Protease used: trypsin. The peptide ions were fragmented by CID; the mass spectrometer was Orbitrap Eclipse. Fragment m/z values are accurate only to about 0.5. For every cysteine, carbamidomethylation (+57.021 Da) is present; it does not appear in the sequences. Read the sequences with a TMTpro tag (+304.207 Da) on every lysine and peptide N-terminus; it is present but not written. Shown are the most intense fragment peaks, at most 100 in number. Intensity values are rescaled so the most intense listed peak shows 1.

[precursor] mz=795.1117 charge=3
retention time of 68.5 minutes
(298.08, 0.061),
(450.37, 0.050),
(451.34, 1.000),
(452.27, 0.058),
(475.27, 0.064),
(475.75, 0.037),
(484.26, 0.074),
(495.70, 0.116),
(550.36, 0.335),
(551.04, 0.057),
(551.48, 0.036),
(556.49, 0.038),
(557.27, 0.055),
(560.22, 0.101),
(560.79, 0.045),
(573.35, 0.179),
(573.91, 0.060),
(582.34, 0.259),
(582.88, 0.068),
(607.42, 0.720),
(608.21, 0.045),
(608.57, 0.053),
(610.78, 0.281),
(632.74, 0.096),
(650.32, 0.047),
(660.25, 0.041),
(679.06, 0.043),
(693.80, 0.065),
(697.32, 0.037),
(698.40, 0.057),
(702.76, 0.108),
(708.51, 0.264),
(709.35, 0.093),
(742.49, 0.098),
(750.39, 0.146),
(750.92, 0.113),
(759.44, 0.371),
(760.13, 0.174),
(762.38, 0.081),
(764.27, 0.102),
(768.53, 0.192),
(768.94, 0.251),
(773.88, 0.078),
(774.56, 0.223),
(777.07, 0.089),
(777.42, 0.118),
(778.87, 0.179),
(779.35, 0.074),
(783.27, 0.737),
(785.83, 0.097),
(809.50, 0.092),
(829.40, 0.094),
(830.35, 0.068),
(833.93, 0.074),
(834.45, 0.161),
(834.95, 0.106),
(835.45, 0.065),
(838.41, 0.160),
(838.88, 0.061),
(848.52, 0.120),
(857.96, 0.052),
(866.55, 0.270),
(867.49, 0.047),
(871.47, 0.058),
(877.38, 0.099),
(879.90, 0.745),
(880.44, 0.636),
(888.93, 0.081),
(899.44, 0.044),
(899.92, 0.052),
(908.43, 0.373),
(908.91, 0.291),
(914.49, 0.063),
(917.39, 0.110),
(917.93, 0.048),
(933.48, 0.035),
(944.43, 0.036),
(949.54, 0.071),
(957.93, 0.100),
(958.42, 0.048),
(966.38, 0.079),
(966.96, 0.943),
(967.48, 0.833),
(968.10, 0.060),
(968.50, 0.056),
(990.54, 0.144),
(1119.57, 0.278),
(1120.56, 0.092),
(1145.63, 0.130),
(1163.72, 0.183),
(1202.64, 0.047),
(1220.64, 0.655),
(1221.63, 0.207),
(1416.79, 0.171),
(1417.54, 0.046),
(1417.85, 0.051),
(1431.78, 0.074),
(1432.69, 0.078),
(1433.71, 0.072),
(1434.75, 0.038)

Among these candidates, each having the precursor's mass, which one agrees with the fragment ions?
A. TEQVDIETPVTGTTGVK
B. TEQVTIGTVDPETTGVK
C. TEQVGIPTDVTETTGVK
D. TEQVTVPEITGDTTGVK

Chosen: A (TEQVDIETPVTGTTGVK). b and y ion matches: 18 for A, 6 for B, 7 for C and 6 for D.

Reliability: 99%
Fragment annotation:
451.34 → y_1+
550.36 → y_2+
607.42 → y_3+
708.51 → y_4+
809.50 → y_5+
866.55 → y_6+
967.48 → y_7+
484.26 → y_7++
1163.72 → y_9+
582.34 → y_9++
632.74 → y_10++
697.32 → y_11++
762.38 → b_4+
877.38 → b_5+
990.54 → b_6+
1119.57 → b_7+
1220.64 → b_8+
610.78 → b_8++
1416.79 → b_10+
759.44 → b_11++
838.41 → b_13++
888.93 → b_14++
917.39 → b_15++
966.96 → b_16++
848.52 → y_6-H2O+
949.54 → y_7-H2O+
573.35 → y_9-H2O++
1202.64 → b_8-H2O+
650.32 → b_9-H2O++
750.39 → b_11-H2O++
778.87 → b_12-H2O++
829.40 → b_13-H2O++
879.90 → b_14-H2O++
908.43 → b_15-H2O++
452.27 → y_1+ isotope
709.35 → y_4+ isotope
867.49 → y_6+ isotope
1120.56 → b_7+ isotope
1221.63 → b_8+ isotope